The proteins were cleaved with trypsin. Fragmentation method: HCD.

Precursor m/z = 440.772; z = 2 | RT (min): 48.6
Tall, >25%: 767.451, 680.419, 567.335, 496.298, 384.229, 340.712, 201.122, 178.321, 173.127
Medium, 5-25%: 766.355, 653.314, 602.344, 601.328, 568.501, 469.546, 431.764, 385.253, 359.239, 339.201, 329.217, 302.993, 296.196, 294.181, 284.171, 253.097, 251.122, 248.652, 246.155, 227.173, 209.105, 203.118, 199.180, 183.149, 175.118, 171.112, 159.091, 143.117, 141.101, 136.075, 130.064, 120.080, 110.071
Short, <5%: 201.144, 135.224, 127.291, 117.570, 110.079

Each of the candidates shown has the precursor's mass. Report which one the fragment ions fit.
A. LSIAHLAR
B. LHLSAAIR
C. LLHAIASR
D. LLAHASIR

The answer is A. How many b and y ions match? 12 for A, 4 for B, 4 for C and 4 for D.

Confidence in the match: near certain, 99%
Fragment ions: 175.12 = y1 | 246.16 = y2 | 359.24 = y3 | 496.30 = y4 | 248.65 = y4++ | 567.34 = y5 | 284.17 = y5++ | 680.42 = y6 | 340.71 = y6++ | 767.45 = y7 | 384.23 = y7++ | 201.12 = b2 | 296.20 = b3-H2O | 173.13 = a2 | 431.76 = prec-H2O++ | 209.11 = AH internal | 110.07 = immonium H